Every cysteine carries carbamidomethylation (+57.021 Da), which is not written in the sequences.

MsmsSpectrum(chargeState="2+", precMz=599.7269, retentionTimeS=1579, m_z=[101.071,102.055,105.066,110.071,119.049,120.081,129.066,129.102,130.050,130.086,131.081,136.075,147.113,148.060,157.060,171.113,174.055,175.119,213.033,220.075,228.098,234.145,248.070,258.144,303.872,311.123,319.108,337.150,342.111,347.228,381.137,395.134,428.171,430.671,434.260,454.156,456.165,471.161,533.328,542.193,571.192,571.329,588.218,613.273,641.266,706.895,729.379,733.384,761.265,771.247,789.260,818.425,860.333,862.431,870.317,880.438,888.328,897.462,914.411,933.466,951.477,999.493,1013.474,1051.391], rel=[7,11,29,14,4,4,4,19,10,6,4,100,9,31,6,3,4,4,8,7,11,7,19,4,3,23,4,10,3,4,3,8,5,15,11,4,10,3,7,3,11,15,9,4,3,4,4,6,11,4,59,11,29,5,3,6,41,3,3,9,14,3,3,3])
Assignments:
mz,ion
148.060,y1
311.123,y2
248.070,b2
319.108,b3
456.165,b4
571.192,b5
789.260,b6
395.134,b6(2+)
888.328,b7
1051.391,b8
130.050,y1-H2O
771.247,b6-H2O
870.317,b7-H2O
220.075,a2
428.171,a4
761.265,a6
860.333,a7
471.161,HDW[Dioxidation] internal
102.055,imm. E
110.071,imm. H
136.075,imm. Y
Suggested sequence: SCAHDW[Dioxidation]VYE
Confidence in the match: 90%
Mods: dioxidation on W6 | Formula: C51H67N13O19S | Intensity explained: 58% | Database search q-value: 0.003 | Measured neutral mass: 1197.439 Da | Residues whose order the peaks leave open: S1-C2

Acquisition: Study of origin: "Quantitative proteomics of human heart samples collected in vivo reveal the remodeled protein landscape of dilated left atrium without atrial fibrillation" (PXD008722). The sample is from Homo sapiens. Enzymatic digestion was performed using trypsin. Tandem mass spectra were obtained on Q Exactive by means of HCD fragmentation.